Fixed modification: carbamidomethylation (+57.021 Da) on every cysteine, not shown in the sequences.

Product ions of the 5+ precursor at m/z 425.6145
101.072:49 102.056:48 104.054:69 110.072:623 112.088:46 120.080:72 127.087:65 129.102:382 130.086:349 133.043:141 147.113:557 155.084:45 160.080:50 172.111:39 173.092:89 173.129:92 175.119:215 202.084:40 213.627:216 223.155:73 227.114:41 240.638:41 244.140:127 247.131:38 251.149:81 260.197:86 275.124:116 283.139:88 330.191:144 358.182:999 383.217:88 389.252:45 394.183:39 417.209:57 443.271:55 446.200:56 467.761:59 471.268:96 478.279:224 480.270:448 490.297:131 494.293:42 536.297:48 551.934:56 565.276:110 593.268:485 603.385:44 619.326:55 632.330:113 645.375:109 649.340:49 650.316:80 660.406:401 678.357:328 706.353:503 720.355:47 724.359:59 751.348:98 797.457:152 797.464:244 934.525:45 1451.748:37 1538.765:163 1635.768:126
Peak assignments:
y1	175.119
y3	389.252
y4	490.297
y5	603.385
y6	660.406
y7	797.464
y8	934.525
y8++	467.761
y9++	536.297
y12	1451.748
y13	1538.765
y14+++	551.934
b2	244.140
b3	358.182
b4	471.268
b7++	394.183
y14-H2O	1635.768
b2-NH3	227.114
a3	330.191
a4	443.271
imm. E	102.056
imm. H	110.072
imm. R-NH3	112.088
Interpretation: RSNIDSNEHHHHGITTIR 99%
Modifications: none | Elemental formula: C87H138N34O29 | Error: -0.4 ppm | Explained intensity: 39% | Protein: Phospholipid phosphatase-related protein type 4 (Plppr4, G3V864) | Location: 690-707 | Species: Rattus norvegicus

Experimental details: Sample from Rattus norvegicus. Sample details: material: primary hippocampal neurons, immunoprecipitate; time: 10 days in vitro. Peptides were produced with trypsin as the protease. The mass spectrometer was Q Exactive HF-X. Fragment m/z values are singly charged equivalents where a charge could be assigned, and as recorded otherwise.